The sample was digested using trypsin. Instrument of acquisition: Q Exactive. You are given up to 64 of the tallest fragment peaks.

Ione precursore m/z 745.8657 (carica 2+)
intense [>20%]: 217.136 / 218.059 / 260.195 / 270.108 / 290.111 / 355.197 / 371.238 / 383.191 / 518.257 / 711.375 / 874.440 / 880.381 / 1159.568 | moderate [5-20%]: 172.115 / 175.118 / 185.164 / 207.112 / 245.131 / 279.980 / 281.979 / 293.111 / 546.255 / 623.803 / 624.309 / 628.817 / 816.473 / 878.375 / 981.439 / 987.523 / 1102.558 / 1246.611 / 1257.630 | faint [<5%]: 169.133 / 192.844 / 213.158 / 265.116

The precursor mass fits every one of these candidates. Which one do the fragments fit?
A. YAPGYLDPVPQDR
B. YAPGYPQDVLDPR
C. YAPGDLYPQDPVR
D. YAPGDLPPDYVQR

Answer: C (YAPGDLYPQDPVR). The number of matched b and y ions is 5 for A, 4 for B, 8 for C and 6 for D.

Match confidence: 0.99
Explained peaks:
y1	175.12
a2	207.11
internal PGD	270.11
y3	371.24
internal PGDL	383.19
internal PGDLY	546.26
y11^2	628.82
y6	711.38
y7	874.44
y8	987.52
y9	1102.56
y10	1159.57